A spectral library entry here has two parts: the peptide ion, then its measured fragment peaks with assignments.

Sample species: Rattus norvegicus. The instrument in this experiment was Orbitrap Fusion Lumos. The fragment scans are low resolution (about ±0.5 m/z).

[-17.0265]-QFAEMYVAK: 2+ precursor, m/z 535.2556
120.23	19	?
129.13	72	y1-H2O
129.95	36	?
135.95	65	imm(Y)
147.10	100	y1
155.02	25	?
173.00	54	?
175.08	50	?
185.05	26	?
187.07	51	?
197.03	22	?
200.04	29	?
201.09	100	?
212.98	23	?
218.14	84	y2
220.96	25	?
225.06	18	?
230.21	21	?
231.07	100	a2
233.02	18	?
235.16	22	?
240.58	19	?
248.13	40	?
259.32	24	?
261.07	23	?
263.07	23	?
267.14	30	?
276.13	19	?
281.02	29	?
288.20	33	?
295.02	63	?
299.02	57	?
302.05	32	a3
317.24	68	y3
330.14	39	b3
332.02	30	?
344.21	20	?
345.08	23	?
361.00	19	?
366.32	28	?
387.04	26	?
395.42	29	?
406.16	19	y7++
407.09	19	?
424.08	22	?
431.29	20	?
433.99	21	?
439.18	20	?
459.19	25	b4
460.08	23	?
467.24	19	?
472.99	19	?
480.23	64	y4
481.14	36	?
482.95	18	?
487.34	23	?
495.22	18	?
501.15	26	?
515.27	18	?
518.15	20	?
611.17	80	y5
612.25	25	y5 13C
740.24	39	y6
741.25	21	y6 13C
Probability correct: 99%

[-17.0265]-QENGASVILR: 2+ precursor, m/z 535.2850
129.17	17	?
130.15	15	?
136.16	17	?
147.21	13	?
169.13	11	?
172.07	11	?
173.18	10	?
175.09	34	y1
185.04	9	?
199.05	13	?
201.06	13	?
215.16	17	?
224.19	9	?
225.03	12	?
233.05	10	?
239.02	10	?
240.04	12	?
241.06	18	b2
242.15	9	?
243.12	12	?
258.14	15	?
271.20	11	?
272.02	9	?
280.97	13	?
288.16	29	y2
299.11	12	?
337.22	14	?
355.16	30	b3
356.22	10	b3 13C
367.26	12	?
370.03	9	?
375.20	9	?
377.11	19	?
384.16	11	a4
393.81	17	?
395.06	13	?
399.32	8	?
401.21	54	y3
403.27	9	?
412.14	58	b4
413.12	20	b4 13C
414.15	8	?
415.09	11	?
420.08	9	?
421.19	16	?
433.40	8	?
438.22	13	?
460.51	12	?
464.16	15	?
465.17	10	?
471.56	9	?
483.31	11	?
500.24	31	y4
520.89	14	?
525.41	10	?
527.27	9	?
569.39	8	y5-H2O
587.38	100	y5
588.40	29	y5 13C
599.39	14	?
658.39	24	y6
659.23	10	y6 13C
715.42	24	y7
716.38	15	?
Probability correct: 99%

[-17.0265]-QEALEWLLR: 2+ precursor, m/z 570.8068
129.04	21	?
135.99	19	?
143.12	10	?
147.01	12	?
157.12	24	y1-H2O
159.07	13	imm(W)
169.09	10	?
173.04	9	?
175.18	57	y1
183.10	10	?
185.20	20	?
187.15	14	?
199.25	15	?
201.09	13	?
209.02	13	?
212.12	14	?
215.13	12	?
223.12	9	b2-H2O
227.08	16	?
235.15	9	?
241.09	15	b2
243.20	20	?
244.07	10	?
269.06	11	?
270.14	10	?
271.10	18	?
272.15	14	?
284.09	15	a3
285.34	9	?
288.18	42	y2
312.10	25	b3
326.13	21	?
341.06	12	?
356.03	14	?
368.16	10	?
369.10	10	?
379.18	14	?
384.37	13	?
397.11	27	?
399.22	10	?
400.39	10	?
401.26	39	y3
402.17	10	y3 13C
422.47	10	?
424.04	9	?
425.20	18	b4
429.14	10	?
433.87	11	?
441.12	14	?
457.21	13	?
472.48	9	?
488.14	10	?
542.11	11	?
545.23	10	?
552.05	11	?
553.09	14	?
554.06	11	?
587.29	100	y4
588.26	40	y4 13C
699.25	11	?
716.30	100	y5
717.31	36	y5 13C
829.41	15	y6
900.45	10	y7
Probability correct: 99%

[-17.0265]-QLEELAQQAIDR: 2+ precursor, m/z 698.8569
129.12	30	?
129.98	25	?
136.07	15	?
157.02	32	y1-H2O
159.10	40	?
169.07	18	?
175.07	75	y1
183.06	19	?
185.13	20	?
187.16	19	?
188.06	100	?
197.08	28	a2
199.05	18	?
201.13	28	?
203.00	16	?
205.09	68	?
213.13	18	?
215.16	22	?
225.02	27	b2
231.10	23	?
241.11	61	?
243.12	17	?
244.08	23	?
249.07	24	?
254.05	17	?
259.00	75	?
262.07	39	?
272.14	16	?
288.09	21	?
290.17	19	y2
326.08	28	a3
354.07	61	b3
356.23	25	?
364.00	17	?
371.24	16	?
403.14	32	y3
417.14	21	?
454.79	19	?
474.22	20	y4
483.23	44	b4
530.34	37	?
579.13	16	b5-NH3
585.41	18	?
596.24	18	b5
600.35	17	?
602.22	39	y5
645.29	23	?
650.18	17	b6-NH3
666.16	16	?
681.32	26	?
713.27	25	y6-NH3
730.28	60	y6
731.23	22	y6 13C
774.36	39	?
801.40	82	y7
802.32	41	y7 13C
803.27	16	?
873.32	31	?
874.39	28	?
914.41	29	y8
915.39	24	?
986.41	21	?
1087.47	37	?
1088.58	20	?
Probability correct: 99%